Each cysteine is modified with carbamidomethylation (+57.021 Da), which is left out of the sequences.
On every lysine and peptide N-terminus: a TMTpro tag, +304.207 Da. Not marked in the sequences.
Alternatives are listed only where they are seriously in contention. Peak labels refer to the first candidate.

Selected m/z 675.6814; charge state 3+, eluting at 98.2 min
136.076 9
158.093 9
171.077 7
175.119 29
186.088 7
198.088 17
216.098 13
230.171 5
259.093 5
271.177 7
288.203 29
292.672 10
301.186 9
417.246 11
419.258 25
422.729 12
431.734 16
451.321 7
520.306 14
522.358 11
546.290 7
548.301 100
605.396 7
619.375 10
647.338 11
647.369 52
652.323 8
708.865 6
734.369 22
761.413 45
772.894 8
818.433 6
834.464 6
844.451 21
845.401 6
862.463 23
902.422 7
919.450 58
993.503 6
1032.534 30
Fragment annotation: y1 +R at 175.119, y2 +L at 288.203, y3 +E at 417.246, y4 +E at 546.290, y5 +T at 647.338, y6 +S at 734.369, y8 +GQ at 919.450, y9 +L at 1032.534, b1 +N at 419.258, b2 +E at 548.301, b3 +V at 647.369, b4 +N at 761.413, b5 +T at 862.463, b6 +M at 993.503, y1-NH3 at 158.093, y2-NH3 at 271.177, y7-NH3 at 845.401, y8-NH3 at 902.422, b5-H2O at 844.451, a2 at 520.306, a3 at 619.375, a5 at 834.464, int. GQ at 186.088, int. NT-H2O at 198.088, int. NT at 216.098, int. EE at 259.093
Peptide: NEVNTMLGQSTEELR [0.99]
Chemical formula: C77[13C]7H142N22[15N]2O31S; Theoretical neutral mass: 2024.0169 Da; Neutral mass: 2024.022 Da; Order taken from the database: G8-Q9

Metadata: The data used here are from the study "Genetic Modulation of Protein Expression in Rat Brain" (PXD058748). Taxonomy: Rattus norvegicus. Sample conditions: material: whole brain. Cleaved with trypsin. Peptides were fragmented with HCD and the spectra were recorded on Orbitrap Fusion.